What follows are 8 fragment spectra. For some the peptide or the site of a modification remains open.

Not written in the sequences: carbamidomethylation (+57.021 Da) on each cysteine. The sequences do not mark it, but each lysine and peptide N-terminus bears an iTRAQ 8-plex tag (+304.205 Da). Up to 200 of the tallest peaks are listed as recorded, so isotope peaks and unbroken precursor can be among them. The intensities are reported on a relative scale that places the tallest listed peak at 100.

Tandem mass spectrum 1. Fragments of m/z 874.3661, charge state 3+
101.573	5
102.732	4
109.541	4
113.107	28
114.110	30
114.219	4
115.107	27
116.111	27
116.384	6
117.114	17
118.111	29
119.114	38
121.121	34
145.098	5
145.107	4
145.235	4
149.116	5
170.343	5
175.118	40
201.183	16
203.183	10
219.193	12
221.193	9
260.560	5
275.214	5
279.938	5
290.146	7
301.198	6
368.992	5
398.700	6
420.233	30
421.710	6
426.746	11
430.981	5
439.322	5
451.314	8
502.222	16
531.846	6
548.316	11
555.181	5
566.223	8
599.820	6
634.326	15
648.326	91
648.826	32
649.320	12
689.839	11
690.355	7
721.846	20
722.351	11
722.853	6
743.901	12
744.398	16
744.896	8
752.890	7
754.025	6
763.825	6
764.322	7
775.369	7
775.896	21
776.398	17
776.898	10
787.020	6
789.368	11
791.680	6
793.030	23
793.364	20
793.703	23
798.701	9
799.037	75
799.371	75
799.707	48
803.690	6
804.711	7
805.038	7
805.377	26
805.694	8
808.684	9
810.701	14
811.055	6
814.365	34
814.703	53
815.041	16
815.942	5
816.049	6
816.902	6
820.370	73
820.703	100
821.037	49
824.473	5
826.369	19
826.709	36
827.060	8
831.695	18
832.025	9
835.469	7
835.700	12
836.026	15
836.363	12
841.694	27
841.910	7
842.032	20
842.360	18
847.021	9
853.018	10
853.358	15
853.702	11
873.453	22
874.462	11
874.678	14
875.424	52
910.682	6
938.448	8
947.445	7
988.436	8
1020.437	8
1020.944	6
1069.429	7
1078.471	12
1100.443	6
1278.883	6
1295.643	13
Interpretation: DIYRGPSSDM(ox)PSS(ph)FDEM(ox)DR (confidence 50%); else DIYRGPSSDM(ox)PS(ph)SFDEM(ox)DR (confidence 40%)
These differ only in where the modification sits.
Peak annotations (top candidate):
175.118  y1+
290.146  y2+
566.223  y4+
420.233  b1+
426.746  b4++
1295.643  b9+
648.326  b9++
721.846  b10++
502.222  y4-CH4SO+
764.322  y6-CH4SO+
835.469  b4-NH3+
805.377  b12-NH3++
841.694  prec-H3PO4+++
113.107  reporter ion
114.110  reporter ion
115.107  reporter ion
116.111  reporter ion
117.114  reporter ion
118.111  reporter ion
119.114  reporter ion
121.121  reporter ion
648.826  b9++ isotope
722.351  b10++ isotope
722.853  b10++ 2nd isotope
842.032  prec-H3PO4+++ isotope
842.360  prec-H3PO4+++ 2nd isotope

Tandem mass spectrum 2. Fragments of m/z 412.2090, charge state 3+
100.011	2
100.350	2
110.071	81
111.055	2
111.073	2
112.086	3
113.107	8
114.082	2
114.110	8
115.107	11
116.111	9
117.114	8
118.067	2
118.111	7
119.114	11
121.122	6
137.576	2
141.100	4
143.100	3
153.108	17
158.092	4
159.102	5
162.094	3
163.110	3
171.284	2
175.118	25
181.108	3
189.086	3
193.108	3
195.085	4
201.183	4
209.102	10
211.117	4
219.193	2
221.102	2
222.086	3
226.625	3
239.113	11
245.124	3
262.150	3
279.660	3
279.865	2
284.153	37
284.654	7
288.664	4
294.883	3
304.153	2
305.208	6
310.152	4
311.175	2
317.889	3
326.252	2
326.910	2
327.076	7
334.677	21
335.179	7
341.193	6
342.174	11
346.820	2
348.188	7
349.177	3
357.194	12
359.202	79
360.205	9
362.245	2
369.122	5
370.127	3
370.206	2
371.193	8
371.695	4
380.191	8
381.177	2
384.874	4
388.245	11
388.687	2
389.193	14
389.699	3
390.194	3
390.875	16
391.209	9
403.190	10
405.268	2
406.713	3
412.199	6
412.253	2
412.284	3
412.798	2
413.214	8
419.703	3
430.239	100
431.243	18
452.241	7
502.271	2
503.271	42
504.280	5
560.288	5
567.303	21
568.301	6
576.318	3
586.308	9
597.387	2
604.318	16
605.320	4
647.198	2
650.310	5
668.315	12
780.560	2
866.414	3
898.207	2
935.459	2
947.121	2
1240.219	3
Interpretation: M(ox)DTHAPSR (confidence 99%)
Mods: oxidation on M1
Matched intensity: 71%
Peak annotations:
175.118  y1+
262.150  y2+
359.202  y3+
430.239  y4+
567.303  y5+
284.153  y5++
334.677  y6++
452.241  b1+
668.315  b3+
403.190  b4++
158.092  y1-NH3+
245.124  y2-NH3+
341.193  y3-H2O+
342.174  y3-NH3+
503.271  b2-CH4SO+
604.318  b3-CH4SO+
650.310  b3-H2O+
390.875  prec-CH4SO+++
181.108  internal HA-CO
209.102  internal HA
211.117  internal TH-CO
221.102  internal TH-H2O
239.113  internal TH
310.152  internal THA
110.071  H immonium
112.086  R-NH3 immonium
113.107  reporter ion
114.110  reporter ion
115.107  reporter ion
116.111  reporter ion
117.114  reporter ion
118.111  reporter ion
119.114  reporter ion
121.122  reporter ion
111.073  H immonium isotope
284.654  y5++ isotope
335.179  y6++ isotope
360.205  y3+ isotope
391.209  prec-CH4SO+++ isotope
431.243  y4+ isotope
568.301  y5+ isotope
605.320  b3-CH4SO+ isotope

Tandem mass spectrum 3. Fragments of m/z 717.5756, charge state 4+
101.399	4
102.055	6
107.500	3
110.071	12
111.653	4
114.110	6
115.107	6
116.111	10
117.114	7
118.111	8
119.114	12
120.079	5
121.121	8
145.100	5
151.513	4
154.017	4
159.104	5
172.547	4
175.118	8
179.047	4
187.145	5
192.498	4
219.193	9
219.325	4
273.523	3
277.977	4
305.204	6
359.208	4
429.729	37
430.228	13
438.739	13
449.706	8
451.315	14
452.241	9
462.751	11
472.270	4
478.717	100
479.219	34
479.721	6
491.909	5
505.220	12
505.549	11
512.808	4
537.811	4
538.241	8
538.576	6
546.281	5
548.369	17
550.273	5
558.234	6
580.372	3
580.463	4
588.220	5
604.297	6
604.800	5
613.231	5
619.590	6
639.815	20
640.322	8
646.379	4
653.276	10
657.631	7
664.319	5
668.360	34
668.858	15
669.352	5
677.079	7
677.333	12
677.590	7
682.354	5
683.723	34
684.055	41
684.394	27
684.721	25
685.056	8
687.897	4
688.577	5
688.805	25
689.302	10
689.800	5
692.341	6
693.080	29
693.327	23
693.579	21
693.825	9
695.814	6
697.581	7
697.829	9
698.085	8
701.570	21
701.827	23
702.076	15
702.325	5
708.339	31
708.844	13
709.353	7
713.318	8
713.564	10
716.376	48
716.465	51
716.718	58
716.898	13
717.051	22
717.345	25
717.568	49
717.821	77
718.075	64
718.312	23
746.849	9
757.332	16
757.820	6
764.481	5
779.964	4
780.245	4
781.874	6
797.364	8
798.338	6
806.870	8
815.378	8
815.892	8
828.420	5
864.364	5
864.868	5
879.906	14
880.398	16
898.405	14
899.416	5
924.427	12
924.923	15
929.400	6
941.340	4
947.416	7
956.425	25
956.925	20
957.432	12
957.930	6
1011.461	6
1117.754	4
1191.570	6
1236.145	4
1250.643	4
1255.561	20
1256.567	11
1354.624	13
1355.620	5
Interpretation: M(ox)TEDTLEDVHAFSDVRS(ph)SNASR (confidence 35%); else M(ox)TEDTLEDVHAFSDVRSSNAS(ph)R (confidence 30%); else M(ox)TEDTLEDVHAFSDVRSS(ph)NASR (confidence 30%)
These differ only in where the modification sits.
Peak annotations (top candidate):
175.118  y1+
956.425  y8+
478.717  y8++
653.276  y11++
688.805  y12++
757.332  y13++
505.220  y13+++
806.870  y14++
538.241  y14+++
864.364  y15++
619.590  y16+++
452.241  b1+
797.364  b4+
898.405  b5+
1255.561  b8+
1354.624  b9+
781.874  b11++
429.729  y8-H3PO4++
604.297  y11-H3PO4++
639.815  y12-H3PO4++
708.339  y13-H3PO4++
798.338  y14-NH3++
815.378  y15-H3PO4++
879.906  y16-H3PO4++
664.319  b3-H2O+
880.398  b5-H2O+
947.416  b14-H2O++
693.080  prec-H3PO4++++
701.570  prec-CH4SO++++
713.318  prec-NH3++++
717.568  prec++++
102.055  E immonium
110.071  H immonium
114.110  reporter ion
115.107  reporter ion
116.111  reporter ion
117.114  reporter ion
118.111  reporter ion
119.114  reporter ion
121.121  reporter ion
430.228  y8-H3PO4++ isotope
479.219  y8++ isotope
479.721  y8++ 2nd isotope
538.576  y14+++ isotope
604.800  y11-H3PO4++ isotope
640.322  y12-H3PO4++ isotope
689.302  y12++ isotope
689.800  y12++ 2nd isotope
693.327  prec-H3PO4++++ isotope
693.579  prec-H3PO4++++ 2nd isotope
693.825  prec-H3PO4++++ 3rd isotope
701.827  prec-CH4SO++++ isotope
702.076  prec-CH4SO++++ 2nd isotope
702.325  prec-CH4SO++++ 3rd isotope
708.844  y13-H3PO4++ isotope
713.564  prec-NH3++++ isotope
717.821  prec++++ isotope
718.075  prec++++ 2nd isotope
864.868  y15++ isotope
899.416  b5+ isotope
957.432  y8+ isotope
1256.567  b8+ isotope
1355.620  b9+ isotope

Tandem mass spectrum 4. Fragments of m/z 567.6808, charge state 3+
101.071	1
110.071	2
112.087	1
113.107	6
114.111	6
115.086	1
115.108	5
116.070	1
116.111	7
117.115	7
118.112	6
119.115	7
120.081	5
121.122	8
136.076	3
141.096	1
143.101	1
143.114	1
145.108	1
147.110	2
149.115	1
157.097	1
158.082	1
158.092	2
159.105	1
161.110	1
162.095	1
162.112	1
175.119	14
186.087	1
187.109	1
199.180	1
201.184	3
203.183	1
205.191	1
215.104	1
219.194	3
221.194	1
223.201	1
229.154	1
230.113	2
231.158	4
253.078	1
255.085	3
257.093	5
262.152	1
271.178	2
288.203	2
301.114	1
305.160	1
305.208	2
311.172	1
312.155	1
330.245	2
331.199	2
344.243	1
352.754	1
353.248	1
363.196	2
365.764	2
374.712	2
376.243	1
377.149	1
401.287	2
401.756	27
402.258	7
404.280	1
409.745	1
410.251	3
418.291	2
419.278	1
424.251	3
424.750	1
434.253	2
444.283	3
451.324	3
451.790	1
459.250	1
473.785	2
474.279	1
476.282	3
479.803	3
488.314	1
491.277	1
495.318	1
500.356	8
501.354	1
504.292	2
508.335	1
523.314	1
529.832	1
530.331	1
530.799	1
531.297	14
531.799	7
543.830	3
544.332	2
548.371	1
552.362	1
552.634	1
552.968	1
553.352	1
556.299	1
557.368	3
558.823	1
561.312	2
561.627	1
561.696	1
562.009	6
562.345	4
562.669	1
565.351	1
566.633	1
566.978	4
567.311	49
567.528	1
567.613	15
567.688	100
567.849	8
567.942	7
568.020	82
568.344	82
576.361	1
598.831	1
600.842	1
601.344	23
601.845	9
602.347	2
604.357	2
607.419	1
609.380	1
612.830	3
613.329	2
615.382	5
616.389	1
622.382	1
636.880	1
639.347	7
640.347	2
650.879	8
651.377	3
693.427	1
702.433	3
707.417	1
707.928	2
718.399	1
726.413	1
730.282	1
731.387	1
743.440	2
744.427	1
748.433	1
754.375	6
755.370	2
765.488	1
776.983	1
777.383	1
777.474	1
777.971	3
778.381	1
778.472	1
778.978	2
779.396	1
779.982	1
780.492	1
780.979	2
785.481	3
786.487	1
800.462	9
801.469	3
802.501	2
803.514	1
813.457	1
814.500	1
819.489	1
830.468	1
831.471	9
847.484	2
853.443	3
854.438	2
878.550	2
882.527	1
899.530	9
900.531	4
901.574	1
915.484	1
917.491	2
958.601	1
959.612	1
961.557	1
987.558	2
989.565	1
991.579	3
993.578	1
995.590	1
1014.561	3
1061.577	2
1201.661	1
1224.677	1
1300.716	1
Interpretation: RLIDVGQDVLIR (confidence 99%)
Mods: only the fixed ones
Matched intensity: 29%
Peak annotations:
175.119  y1+
288.203  y2+
401.287  y3+
500.356  y4+
615.382  y5+
743.440  y6+
800.462  y7+
899.530  y8+
1014.561  y9+
231.158  b1++
344.243  b3++
802.501  b4+
401.756  b4++
901.574  b5+
958.601  b6+
479.803  b6++
543.830  b7++
601.344  b8++
650.879  b9++
707.417  b10++
158.092  y1-NH3+
271.178  y2-NH3+
726.413  y6-NH3+
557.368  b2-NH3+
785.481  b4-NH3+
562.009  prec-NH3+++
157.097  internal VG
186.087  internal GQ
187.109  internal DV-CO
215.104  internal DV
301.114  internal GQD
101.071  Q immonium
112.087  R-NH3 immonium
113.107  reporter ion
114.111  reporter ion
115.108  reporter ion
116.111  reporter ion
117.115  reporter ion
118.112  reporter ion
119.115  reporter ion
121.122  reporter ion
402.258  b4++ isotope
544.332  b7++ isotope
562.345  prec-NH3+++ isotope
601.845  b8++ isotope
602.347  b8++ 2nd isotope
616.389  y5+ isotope
651.377  b9++ isotope
786.487  b4-NH3+ isotope
801.469  y7+ isotope
900.531  y8+ isotope
959.612  b6+ isotope

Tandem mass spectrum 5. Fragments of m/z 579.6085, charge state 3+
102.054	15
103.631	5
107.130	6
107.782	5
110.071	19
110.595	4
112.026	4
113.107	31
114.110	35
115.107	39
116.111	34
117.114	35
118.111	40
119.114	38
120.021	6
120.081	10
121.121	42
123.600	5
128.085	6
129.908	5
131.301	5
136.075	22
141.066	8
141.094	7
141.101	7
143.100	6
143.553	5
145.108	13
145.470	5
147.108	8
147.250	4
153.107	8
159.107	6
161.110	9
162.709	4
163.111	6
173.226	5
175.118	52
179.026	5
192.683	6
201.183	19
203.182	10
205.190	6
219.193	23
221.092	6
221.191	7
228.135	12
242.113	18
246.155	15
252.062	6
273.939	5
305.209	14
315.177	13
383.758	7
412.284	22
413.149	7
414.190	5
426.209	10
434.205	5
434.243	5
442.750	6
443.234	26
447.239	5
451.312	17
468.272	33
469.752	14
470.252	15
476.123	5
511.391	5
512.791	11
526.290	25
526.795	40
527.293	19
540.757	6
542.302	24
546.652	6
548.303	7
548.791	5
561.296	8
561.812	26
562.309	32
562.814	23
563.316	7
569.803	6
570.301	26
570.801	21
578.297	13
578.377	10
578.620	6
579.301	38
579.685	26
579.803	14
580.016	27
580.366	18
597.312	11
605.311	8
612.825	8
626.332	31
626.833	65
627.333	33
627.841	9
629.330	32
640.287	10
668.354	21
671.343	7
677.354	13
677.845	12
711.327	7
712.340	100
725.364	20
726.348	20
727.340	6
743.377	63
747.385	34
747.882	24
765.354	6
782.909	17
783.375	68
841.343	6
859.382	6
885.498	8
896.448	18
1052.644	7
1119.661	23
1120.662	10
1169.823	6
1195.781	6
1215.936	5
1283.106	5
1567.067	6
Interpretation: YEDALNSVQS(ph)AR (confidence 99%)
Mods: phosphorylation on S10
Matched intensity: 40%
Peak annotations:
175.118  y1+
246.155  y2+
413.149  y3+
640.287  y5+
841.343  y7+
468.272  b1+
597.312  b2+
712.340  b3+
783.375  b4+
896.448  b5+
315.177  y3-H3PO4+
443.234  y4-H3PO4+
542.302  y5-H3PO4+
629.330  y6-H3PO4+
743.377  y7-H3PO4+
765.354  b4-H2O+
102.054  E immonium
136.075  Y immonium
305.209  cleaved tag
113.107  reporter ion
114.110  reporter ion
115.107  reporter ion
116.111  reporter ion
117.114  reporter ion
118.111  reporter ion
119.114  reporter ion
121.121  reporter ion

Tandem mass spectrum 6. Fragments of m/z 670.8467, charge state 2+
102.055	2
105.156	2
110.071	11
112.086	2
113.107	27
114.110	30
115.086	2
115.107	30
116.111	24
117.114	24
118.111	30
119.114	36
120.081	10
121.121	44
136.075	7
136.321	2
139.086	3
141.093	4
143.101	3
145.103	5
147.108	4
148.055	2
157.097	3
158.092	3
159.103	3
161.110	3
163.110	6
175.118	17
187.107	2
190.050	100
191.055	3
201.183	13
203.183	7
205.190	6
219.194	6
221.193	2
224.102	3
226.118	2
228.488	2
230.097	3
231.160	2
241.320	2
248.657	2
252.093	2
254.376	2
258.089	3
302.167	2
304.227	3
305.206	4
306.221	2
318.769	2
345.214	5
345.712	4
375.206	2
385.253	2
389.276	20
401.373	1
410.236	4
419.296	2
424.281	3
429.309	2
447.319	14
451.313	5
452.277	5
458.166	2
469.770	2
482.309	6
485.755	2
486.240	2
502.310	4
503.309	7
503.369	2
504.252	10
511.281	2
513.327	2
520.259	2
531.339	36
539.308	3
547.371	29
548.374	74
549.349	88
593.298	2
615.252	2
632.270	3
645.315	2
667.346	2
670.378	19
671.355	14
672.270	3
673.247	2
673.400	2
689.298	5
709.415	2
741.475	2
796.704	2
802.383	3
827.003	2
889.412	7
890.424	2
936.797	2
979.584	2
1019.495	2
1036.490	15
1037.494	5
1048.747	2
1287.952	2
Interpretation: FSLGPCAER (confidence 90%)
Mods: only the fixed ones
Matched intensity: 32%
Peak annotations:
175.118  y1+
632.270  y5+
689.298  y6+
802.383  y7+
889.412  y8+
452.277  b1+
539.308  b2+
709.415  b4+
158.092  y1-NH3+
615.252  y5-NH3+
424.281  a1+
102.055  E immonium
112.086  R-NH3 immonium
113.107  reporter ion
114.110  reporter ion
115.107  reporter ion
116.111  reporter ion
117.114  reporter ion
118.111  reporter ion
119.114  reporter ion
121.121  reporter ion

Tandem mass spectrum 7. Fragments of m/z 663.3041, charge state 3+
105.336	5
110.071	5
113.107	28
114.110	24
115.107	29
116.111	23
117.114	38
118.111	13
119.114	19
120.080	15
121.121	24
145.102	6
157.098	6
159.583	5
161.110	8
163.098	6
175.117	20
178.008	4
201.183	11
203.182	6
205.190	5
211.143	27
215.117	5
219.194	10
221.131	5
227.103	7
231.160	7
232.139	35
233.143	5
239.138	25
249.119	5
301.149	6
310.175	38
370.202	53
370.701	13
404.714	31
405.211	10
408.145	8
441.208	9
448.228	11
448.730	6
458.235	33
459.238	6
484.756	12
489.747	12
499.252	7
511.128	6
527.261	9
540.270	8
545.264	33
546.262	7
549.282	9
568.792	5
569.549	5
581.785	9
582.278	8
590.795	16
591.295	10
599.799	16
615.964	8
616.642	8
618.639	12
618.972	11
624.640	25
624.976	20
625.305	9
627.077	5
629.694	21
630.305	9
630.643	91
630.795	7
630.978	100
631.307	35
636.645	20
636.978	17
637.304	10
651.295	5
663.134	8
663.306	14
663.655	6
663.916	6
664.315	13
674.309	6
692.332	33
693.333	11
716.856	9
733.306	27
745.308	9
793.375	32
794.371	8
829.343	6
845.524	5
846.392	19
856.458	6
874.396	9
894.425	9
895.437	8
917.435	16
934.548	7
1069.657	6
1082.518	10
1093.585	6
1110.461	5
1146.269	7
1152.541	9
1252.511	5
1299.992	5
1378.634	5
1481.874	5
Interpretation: RYDS(ph)STTTFSPEGR (confidence 98%)
Mods: phosphorylation on S4
Matched intensity: 55%
Peak annotations:
175.117  y1+
232.139  y2+
458.235  y4+
545.264  y5+
692.332  y6+
793.375  y7+
894.425  y8+
1082.518  y10+
231.160  b1++
370.202  b3++
215.117  y2-NH3+
441.208  y4-NH3+
527.261  y5-H2O+
674.309  y6-H2O+
404.714  b4-H3PO4++
448.228  b5-H3PO4++
549.282  b7-H3PO4++
599.799  b8-H3PO4++
716.856  b10-H3PO4++
630.643  prec-H3PO4+++
663.306  prec+++
227.103  internal PE
113.107  reporter ion
114.110  reporter ion
115.107  reporter ion
116.111  reporter ion
117.114  reporter ion
118.111  reporter ion
119.114  reporter ion
121.121  reporter ion
233.143  y2+ isotope
370.701  b3++ isotope
448.730  b5-H3PO4++ isotope
459.238  y4+ isotope
546.262  y5+ isotope
630.978  prec-H3PO4+++ isotope
631.307  prec-H3PO4+++ 2nd isotope
693.333  y6+ isotope

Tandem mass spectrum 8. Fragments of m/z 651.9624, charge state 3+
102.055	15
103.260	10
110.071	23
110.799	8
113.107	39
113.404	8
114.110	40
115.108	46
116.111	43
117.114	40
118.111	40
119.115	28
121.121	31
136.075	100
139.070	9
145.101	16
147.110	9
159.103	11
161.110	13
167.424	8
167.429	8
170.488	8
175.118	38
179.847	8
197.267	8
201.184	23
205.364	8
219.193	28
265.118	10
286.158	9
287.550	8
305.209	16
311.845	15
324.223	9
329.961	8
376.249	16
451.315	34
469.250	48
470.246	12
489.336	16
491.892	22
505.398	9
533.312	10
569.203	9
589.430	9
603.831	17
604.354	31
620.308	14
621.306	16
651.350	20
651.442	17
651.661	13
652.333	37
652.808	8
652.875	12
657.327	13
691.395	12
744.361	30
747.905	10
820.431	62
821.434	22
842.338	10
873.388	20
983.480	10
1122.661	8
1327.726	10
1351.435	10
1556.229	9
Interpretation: ALDSEYESSTPS(ph)QR (confidence 90%); else ALDSEYESST(ph)PSQR (confidence 5%)
These differ only in where the modification sits.
Mods: phosphorylation on S12
Matched intensity: 57%
Peak annotations (top candidate):
175.118  y1+
842.338  y7+
376.249  b1+
489.336  b2+
604.354  b3+
691.395  b4+
820.431  b5+
983.480  b6+
469.250  y4-H3PO4+
657.327  y6-H3PO4+
744.361  y7-H3PO4+
873.388  y8-H3PO4+
102.055  E immonium
136.075  Y immonium
305.209  cleaved tag
113.107  reporter ion
114.110  reporter ion
115.108  reporter ion
116.111  reporter ion
117.114  reporter ion
118.111  reporter ion
119.115  reporter ion
121.121  reporter ion
821.434  b5+ isotope

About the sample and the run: The sample analysed here came from Phaeodactylum tricornutum. Digestion enzyme: trypsin. The experiment used LTQ Orbitrap Velos as its mass spectrometer.